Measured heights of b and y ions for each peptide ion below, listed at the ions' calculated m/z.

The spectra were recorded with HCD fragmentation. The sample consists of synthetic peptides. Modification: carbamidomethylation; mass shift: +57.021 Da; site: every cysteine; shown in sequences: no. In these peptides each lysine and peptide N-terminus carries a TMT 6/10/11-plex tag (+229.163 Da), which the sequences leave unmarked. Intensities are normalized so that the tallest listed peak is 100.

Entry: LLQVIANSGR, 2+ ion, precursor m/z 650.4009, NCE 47
175.119 52 y1
232.140 15 y2
319.172 16 y3
343.254 96 b1
433.215 11 y4
456.338 57 b2
504.252 17 y5
584.397 100 b3
617.337 14 y6
683.465 46 b4
716.405 11 y7
796.549 9 b5
844.464 9 y8
867.586 4 b6
957.548 15 y9

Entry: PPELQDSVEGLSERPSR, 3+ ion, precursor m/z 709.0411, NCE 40
175.119 61 y1
258.156 25 y4^2
262.151 3 y2
322.677 5 y5^2
327.223 6 b1
359.204 49 y3
366.193 2 y6^2
422.735 3 y7^2
424.276 2 b2
451.246 43 y8^2
515.305 13 y4
515.767 2 y9^2
553.318 100 b3
565.302 8 y10^2
608.818 47 y11^2
644.347 2 y5
666.402 63 b4
730.360 4 y13^2
731.379 8 y6
786.902 16 y14^2
794.461 20 b5
844.464 2 y7
851.424 2 y15^2
899.950 26 y16^2
901.485 20 y8
909.488 55 b6
976.002 14 b16^2
996.520 37 b7
1030.528 11 y9
1095.588 10 b8
1129.596 3 y10
1216.628 15 y11
1224.631 7 b9
1281.652 5 b10
1331.655 3 y12

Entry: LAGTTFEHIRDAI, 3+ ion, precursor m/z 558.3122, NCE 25
132.102 18 y1
203.139 5 y2
343.254 11 b1
362.709 99 y6^2
414.291 6 b2
427.230 27 y7^2
471.313 11 b3
474.267 61 y4
500.764 38 y8^2
543.793 92 b8^2
551.288 22 y9^2
572.361 48 b4
587.351 97 y5
600.335 23 b9^2
673.408 92 b5
678.385 6 b10^2
724.410 100 y6
735.899 10 b11^2
771.417 23 b12^2
820.477 29 b6
853.453 40 y7
949.519 47 b7
1000.521 16 y8

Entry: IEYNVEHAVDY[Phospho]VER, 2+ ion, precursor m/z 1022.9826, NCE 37
175.119 88 y1
304.162 21 y2
343.254 75 b1
403.230 11 y3
472.297 100 b2
557.790 32 b7^2
593.309 24 b8^2
635.360 32 b3
646.260 95 y4
700.356 24 b10^2
749.403 72 b4
761.287 21 y5
848.472 38 b5
860.355 15 y6
931.392 37 y7
977.514 69 b6
1068.451 38 y8
1114.573 21 b7
1185.610 11 b8
1197.494 13 y9
1296.562 11 y10
1399.706 15 b10
1573.668 12 y12

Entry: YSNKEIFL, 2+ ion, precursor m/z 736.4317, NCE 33
279.170 5 y2
393.234 16 b1
476.287 11 b4^2
480.266 5 b2
540.319 9 y7^2
540.808 82 b5^2
594.308 4 b3
597.350 100 b6^2
670.884 68 b7^2
878.555 3 y5
992.598 3 y6
1079.630 9 y7
1080.609 5 b5
1193.693 1 b6

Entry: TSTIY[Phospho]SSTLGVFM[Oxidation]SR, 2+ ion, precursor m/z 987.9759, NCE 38
175.119 64 y1
262.151 32 y2
331.218 100 b1
409.186 5 y3
418.250 64 b2
519.298 85 b3
556.255 11 y4
632.382 56 b4
712.345 9 y6
875.411 28 b5
962.443 17 b6
1049.475 8 b7
1100.541 6 y10
1263.607 8 b9
1320.629 22 b10
1419.697 17 b11

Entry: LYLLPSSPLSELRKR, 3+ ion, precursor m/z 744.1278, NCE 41
175.119 51 y1
343.254 93 b1
401.285 15 y4^2
506.318 100 b2
532.377 9 y2
614.390 10 y8^2
619.402 90 b3
657.906 3 y9^2
688.478 2 y3
701.422 5 y10^2
732.486 55 b4
749.949 38 y11^2
801.562 4 y4
806.491 14 y12^2
863.033 6 y13^2
916.570 3 b6
944.565 12 y14^2
1003.603 3 b7
1017.637 3 y6
1028.632 9 b14^2
1227.773 3 y8
1498.890 5 y11

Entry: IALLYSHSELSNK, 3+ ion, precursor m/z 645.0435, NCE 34
343.254 15 b1
376.276 68 y1
414.291 13 b2
490.319 32 y2
514.311 37 b7^2
522.288 32 y7^2
527.375 21 b3
557.827 53 b8^2
577.351 100 y3
622.348 76 b9^2
640.460 44 b4
678.890 37 b10^2
690.435 45 y4
803.523 40 b5
819.477 41 y5
890.555 70 b6
906.509 57 y6

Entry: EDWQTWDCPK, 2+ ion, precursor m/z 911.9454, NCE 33
359.213 23 b1
376.276 24 y1
473.328 72 y2
474.240 98 b2
633.359 100 y3
660.319 19 b3
748.386 22 y4
788.378 30 b4
889.425 22 b5
934.465 18 y5
1035.513 20 y6
1075.505 6 b6
1163.572 6 y7
1190.532 43 b7
1349.651 12 y8
1464.678 4 y9